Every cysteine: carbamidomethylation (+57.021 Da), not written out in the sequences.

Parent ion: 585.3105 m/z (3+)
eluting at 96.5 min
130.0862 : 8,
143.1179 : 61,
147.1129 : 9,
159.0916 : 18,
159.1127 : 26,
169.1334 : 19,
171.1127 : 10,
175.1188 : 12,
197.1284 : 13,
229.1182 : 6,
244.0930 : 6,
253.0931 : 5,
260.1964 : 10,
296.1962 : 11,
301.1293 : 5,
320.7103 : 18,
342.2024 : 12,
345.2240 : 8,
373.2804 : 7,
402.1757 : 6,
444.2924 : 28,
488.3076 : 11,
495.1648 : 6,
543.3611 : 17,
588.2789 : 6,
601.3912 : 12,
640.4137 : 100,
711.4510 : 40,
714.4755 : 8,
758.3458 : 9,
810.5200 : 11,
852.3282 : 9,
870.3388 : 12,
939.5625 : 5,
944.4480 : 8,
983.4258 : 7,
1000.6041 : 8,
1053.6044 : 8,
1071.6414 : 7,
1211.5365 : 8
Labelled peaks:
147.1129,y1
260.1964,y2
373.2804,y3
488.3076,y4
601.3912,y5
714.4755,y6
1000.6041,y9
1071.6414,y10
171.1127,b2
130.0862,y1-NH3
143.1179,a2
342.2024,LID internal
Best hit: GIEMDHATNALIDLIK
Certainty: 0.99
Next best: none found
Chemical formula: C76H128N20O25S
Calculated monoisotopic mass: 1752.9080 Da
Cleavages seen: 9 of 15
Taxon: Cajanus cajan
Observed mass: 1752.910 Da

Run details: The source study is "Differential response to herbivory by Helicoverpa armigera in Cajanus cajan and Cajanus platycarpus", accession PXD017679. The analysed material came from Cajanus cajan. Sample details: material: leaf. Proteins were proteolysed with trypsin. MS/MS acquired on Q Exactive HF.